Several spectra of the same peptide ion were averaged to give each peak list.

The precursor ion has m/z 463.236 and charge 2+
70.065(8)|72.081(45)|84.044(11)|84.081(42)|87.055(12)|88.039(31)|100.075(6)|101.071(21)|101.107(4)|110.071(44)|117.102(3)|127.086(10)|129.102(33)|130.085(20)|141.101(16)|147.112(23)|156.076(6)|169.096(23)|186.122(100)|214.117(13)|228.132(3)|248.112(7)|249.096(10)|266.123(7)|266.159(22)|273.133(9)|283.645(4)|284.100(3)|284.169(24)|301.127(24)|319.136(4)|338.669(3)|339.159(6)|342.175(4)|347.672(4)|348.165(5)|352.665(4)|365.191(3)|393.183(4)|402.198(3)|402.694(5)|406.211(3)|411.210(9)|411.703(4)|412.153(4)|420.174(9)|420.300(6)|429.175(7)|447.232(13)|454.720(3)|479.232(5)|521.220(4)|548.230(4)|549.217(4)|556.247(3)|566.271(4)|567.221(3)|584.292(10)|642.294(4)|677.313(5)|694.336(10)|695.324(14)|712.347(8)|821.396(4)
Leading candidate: NVQHYHK, 0.99
Modified residues: none
Theoretical neutral mass: 924.4566 Da
Bond coverage: 6 of 6
From protein: Peptidoglycan recognition protein 1 (Pglyrp1, O88593)
Protein positions: 66-72
Species: Mus musculus
Stretches of unproven order: none
Peak assignments:
70.065(8) <unassigned>|72.081(45) <imm(V)>|84.044(11) <imm(Q-NH3)>|84.081(42) <imm(K-NH3)>|87.055(12) <a1>|88.039(31) <unassigned>|100.075(6) <unassigned>|101.071(21) <imm(Q)>|101.107(4) <imm(K)>|110.071(44) <imm(H)>|117.102(3) <unassigned>|127.086(10) <unassigned>|129.102(33) <y1-H2O>|130.085(20) <y1-NH3>|141.101(16) <unassigned>|147.112(23) <y1>|156.076(6) <unassigned>|169.096(23) <unassigned>|186.122(100) <a2>|214.117(13) <b2>|228.132(3) <internal VQ>|248.112(7) <unassigned>|249.096(10) <unassigned>|266.123(7) <internal QH>|266.159(22) <y2-H2O>|273.133(9) <internal HY-CO>|283.645(4) <unassigned>|284.100(3) <unassigned>|284.169(24) <y2>|301.127(24) <internal HY>|319.136(4) <unassigned>|338.669(3) <unassigned>|339.159(6) <unassigned>|342.175(4) <b3>|347.672(4) <unassigned>|348.165(5) <y5-NH3^2>|352.665(4) <unassigned>|365.191(3) <internal VQH>|393.183(4) <unassigned>|402.198(3) <unassigned>|402.694(5) <unassigned>|406.211(3) <y6^2>|411.210(9) <unassigned>|411.703(4) <unassigned>|412.153(4) <unassigned>|420.174(9) <unassigned>|420.300(6) <unassigned>|429.175(7) <unassigned>|447.232(13) <y3>|454.720(3) <parent-NH3^2>|479.232(5) <b4>|521.220(4) <unassigned>|548.230(4) <unassigned>|549.217(4) <unassigned>|556.247(3) <unassigned>|566.271(4) <y4-H2O>|567.221(3) <unassigned>|584.292(10) <y4>|642.294(4) <b5>|677.313(5) <unassigned>|694.336(10) <unassigned>|695.324(14) <y5-NH3>|712.347(8) <y5>|821.396(4) <unassigned>

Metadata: Sample origin: Mus musculus. Fragmentation by HCD.